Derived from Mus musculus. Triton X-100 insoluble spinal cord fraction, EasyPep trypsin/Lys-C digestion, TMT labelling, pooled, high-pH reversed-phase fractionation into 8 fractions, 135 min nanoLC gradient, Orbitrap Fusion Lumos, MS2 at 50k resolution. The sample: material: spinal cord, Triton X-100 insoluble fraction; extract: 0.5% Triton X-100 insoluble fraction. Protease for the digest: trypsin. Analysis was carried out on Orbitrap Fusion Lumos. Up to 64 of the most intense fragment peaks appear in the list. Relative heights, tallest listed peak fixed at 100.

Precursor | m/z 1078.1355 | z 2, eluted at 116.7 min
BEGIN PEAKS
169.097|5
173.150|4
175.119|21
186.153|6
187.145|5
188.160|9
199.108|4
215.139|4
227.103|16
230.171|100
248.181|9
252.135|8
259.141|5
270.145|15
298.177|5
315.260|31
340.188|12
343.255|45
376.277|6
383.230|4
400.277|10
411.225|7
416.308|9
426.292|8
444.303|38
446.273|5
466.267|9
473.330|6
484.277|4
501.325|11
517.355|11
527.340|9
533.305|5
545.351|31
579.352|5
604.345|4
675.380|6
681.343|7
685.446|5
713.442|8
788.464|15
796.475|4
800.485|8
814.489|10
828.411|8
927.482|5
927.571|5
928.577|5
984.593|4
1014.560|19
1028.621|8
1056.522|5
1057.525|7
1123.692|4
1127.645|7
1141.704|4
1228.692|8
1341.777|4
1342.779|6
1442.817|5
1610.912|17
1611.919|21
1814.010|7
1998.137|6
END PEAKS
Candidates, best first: {"(tmt)-LTTPATLTLPEIAASGLTR": "99%"}
PTMs: a TMT 6/10/11-plex tag on the N-terminus
Elemental formula: C93[13C]4H168N23[15N]O30
Mass error: +4.7 ppm
Explained intensity: 80%
Cleavages seen: 14 of 18
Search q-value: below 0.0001
Protein: Protein rogdi homolog (Rogdi, Q3TDK6)
Neutral mass: 2154.256 Da
Marked peaks:
ion	m/z
int PA	169.097
y1	175.119
int TL-CO	187.145
int TP	199.108
int TL	215.139
int PE	227.103
tag ion	230.171
int TPA-H2O	252.135
y2-NH3	259.141
int TPA	270.145
a1	315.260
int LPE	340.188
b1	343.255
int PATL	383.230
int PEIA	411.225
a2	416.308
b2-H2O	426.292
b2	444.303
y4	446.273
int PATLT	484.277
a3	517.355
b3-H2O	527.340
y5	533.305
b3	545.351
y6	604.345
y7	675.380
a5	685.446
b5	713.442
y8	788.464
b6-H2O	796.475
b6	814.489
b7	927.571
b7+i	928.577
y10	1014.560
b8	1028.621
b9-H2O	1123.692
y11	1127.645
b9	1141.704
y12	1228.692
y13	1341.777
y14	1442.817
y16	1610.912
y16+i	1611.919
Probably mixed in: (tmt)-NSSYFVEWIPNNVK(tmt) (2+, m/z 1078.09): y1 376.277, b4 681.343, y5 800.485, b5 828.411, b6 927.482, b7 1056.522